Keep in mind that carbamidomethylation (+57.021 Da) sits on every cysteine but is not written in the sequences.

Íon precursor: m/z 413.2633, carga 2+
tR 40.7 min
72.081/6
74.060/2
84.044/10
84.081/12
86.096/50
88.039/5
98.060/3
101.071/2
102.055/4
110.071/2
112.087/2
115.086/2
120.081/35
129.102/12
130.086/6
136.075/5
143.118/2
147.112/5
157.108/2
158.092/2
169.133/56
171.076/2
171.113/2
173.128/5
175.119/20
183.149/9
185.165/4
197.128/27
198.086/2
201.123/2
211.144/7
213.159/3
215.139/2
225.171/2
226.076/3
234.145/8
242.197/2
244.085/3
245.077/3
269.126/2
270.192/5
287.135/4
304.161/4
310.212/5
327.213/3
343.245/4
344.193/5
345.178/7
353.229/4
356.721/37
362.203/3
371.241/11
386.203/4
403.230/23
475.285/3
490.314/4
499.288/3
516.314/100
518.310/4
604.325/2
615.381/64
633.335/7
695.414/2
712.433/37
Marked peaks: y1 +R = 175.119, y2 +E = 304.161, y3 +V = 403.230, y4 +I = 516.314, y5 +V = 615.381, y6 +P = 712.433, y6++ = 356.721, b2 +IP = 211.144, b3 +V = 310.212, y1-H2O = 157.108, y1-NH3 = 158.092, y2-NH3 = 287.135, y3-NH3 = 386.203, y4-NH3 = 499.288, y6-NH3 = 695.414, a2 = 183.149, int. PV-CO = 169.133, int. VI-CO = 185.165, int. PV = 197.128, int. VI = 213.159, imm(V) = 72.081, imm(E-H2O) = 84.044, imm(L/I) = 86.096, imm(E) = 102.055, imm(R-NH3) = 112.087
Assignment: IPVIVER, probability 50%; alternatively IPVLVER, probability 50%
Likely interfering peptide: RLTFDEIQSK, 3+, precursor 412.89. Ions: y1 = 147.112, y2 = 234.145, b2 = 270.192, y3 = 362.203, b3 = 371.241, y4 = 475.285, b4 = 518.310, y5 = 604.325, b5 = 633.335

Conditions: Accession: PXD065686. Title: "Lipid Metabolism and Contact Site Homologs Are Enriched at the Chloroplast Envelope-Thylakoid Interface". Sample organism: Lathyrus oleraceus. The protease here was trypsin. Spectrometer: Orbitrap Eclipse.